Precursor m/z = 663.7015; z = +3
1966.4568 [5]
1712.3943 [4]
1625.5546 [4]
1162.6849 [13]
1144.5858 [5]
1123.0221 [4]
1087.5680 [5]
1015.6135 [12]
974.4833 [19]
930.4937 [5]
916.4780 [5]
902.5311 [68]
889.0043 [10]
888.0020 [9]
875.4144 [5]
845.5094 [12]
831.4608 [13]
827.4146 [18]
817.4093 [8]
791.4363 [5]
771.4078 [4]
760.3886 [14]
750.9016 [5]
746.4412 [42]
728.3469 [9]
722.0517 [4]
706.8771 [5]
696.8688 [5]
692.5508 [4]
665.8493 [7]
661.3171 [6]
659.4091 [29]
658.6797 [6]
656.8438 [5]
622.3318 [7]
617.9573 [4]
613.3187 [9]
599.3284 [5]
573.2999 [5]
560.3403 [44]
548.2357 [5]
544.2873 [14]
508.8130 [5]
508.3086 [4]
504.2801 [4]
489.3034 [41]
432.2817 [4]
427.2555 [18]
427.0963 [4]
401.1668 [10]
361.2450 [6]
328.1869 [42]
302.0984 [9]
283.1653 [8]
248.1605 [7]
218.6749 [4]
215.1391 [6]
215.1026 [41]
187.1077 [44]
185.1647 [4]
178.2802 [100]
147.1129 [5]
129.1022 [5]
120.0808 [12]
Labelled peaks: 120.0808 -> Imm-F | 129.1022 -> y1-H2O | 147.1129 -> y1 | 187.1077 -> a2 | 215.1026 -> b2 | 215.1391 -> int. LT | 248.1605 -> y2 | 302.0984 -> int. DAD | 328.1869 -> b3 | 361.2450 -> y3 | 401.1668 -> int. VDAD | 427.2555 -> b4 | 432.2817 -> y4 | 489.3034 -> y5 | 508.3086 -> y11++ | 508.8130 -> y11++ isotope | 560.3403 -> y6 | 613.3187 -> b6 | 659.4091 -> y7 | 728.3469 -> b7 | 746.4412 -> y8 | 827.4146 -> b8 | 831.4608 -> y17++ | 845.5094 -> y9 | 888.0020 -> y18++ | 902.5311 -> y10 | 974.4833 -> b9 | 1015.6135 -> y11 | 1087.5680 -> b10 | 1144.5858 -> b11 | 1162.6849 -> y12
Candidate sequences:
1) DVIVDADVFIGVSVAGALTK [0.99]
Elemental formula: C90H149N21O29; Monoisotopic mass: 1988.0830 Da; Precursor mass error: -0.2 ppm; Matched intensity: 66%; Bond coverage: 17 of 19; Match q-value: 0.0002; Organism: Bacillus subtilis; Order not fixed by the main ion series: D1-V2, D5-A6

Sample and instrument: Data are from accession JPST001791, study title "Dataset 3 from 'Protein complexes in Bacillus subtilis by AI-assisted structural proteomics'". Source species: Bacillus subtilis subsp. subtilis str. 168. Recorded for this sample: strain: 168; material: cells, soluble proteome; treatment: in-cell crosslinking with DSSO; extract: crosslinked peptides enriched by cation exchange and size exclusion chromatography. Protease: trypsin. Acquisition instrument: Orbitrap Fusion Lumos.